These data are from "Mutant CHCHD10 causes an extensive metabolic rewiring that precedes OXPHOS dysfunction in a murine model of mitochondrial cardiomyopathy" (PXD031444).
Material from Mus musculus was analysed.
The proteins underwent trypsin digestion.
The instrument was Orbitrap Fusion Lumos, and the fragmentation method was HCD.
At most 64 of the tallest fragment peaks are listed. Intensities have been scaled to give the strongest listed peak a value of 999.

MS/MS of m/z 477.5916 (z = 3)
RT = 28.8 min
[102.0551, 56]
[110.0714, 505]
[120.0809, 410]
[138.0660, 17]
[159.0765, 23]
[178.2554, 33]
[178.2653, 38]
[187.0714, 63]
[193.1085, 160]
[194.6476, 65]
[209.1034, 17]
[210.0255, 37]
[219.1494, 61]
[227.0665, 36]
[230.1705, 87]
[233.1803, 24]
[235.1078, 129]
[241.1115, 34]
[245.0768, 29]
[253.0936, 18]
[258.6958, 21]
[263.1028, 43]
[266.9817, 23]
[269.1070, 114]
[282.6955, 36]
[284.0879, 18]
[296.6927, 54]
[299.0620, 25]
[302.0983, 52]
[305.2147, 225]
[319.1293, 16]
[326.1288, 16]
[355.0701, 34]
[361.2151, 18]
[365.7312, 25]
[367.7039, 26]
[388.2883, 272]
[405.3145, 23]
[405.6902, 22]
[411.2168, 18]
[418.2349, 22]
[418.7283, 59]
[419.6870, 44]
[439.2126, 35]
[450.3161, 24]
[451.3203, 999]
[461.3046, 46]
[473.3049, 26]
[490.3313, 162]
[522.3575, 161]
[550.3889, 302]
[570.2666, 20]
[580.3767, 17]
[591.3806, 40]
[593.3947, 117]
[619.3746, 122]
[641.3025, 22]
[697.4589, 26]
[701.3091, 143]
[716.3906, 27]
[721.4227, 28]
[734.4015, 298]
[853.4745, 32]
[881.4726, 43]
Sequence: HMGLFDHAAK[TMTpro] [confident, 99%]
Mods: a TMTpro tag on K10
Bonds covered: 7 of 9
From protein: Isocitrate dehydrogenase [NAD] subunit alpha, mitochondrial (Idh3a, Q9D6R2)
Taxon: Mus musculus
Neutral mass: 1429.753 Da
Order not fixed by the main ion series: H1-M2, F5-D6
Peaks accounted for: H immonium (110.0714) | F immonium (120.0809) | HA internal (209.1034) | FD-CO internal (235.1078) | a(2)+ (241.1115) | DH internal (253.0936) | FD internal (263.1028) | b(2)+ (269.1070) | tag ion (305.2147) | b(3)+ (326.1288) | y(4)++ (365.7312) | a(4)+ (411.2168) | b(7)++ (419.6870) | b(4)+ (439.2126) | y(1)+ (451.3203) | y(2)+ (522.3575) | y(3)+ (593.3947) | b(6)+ (701.3091)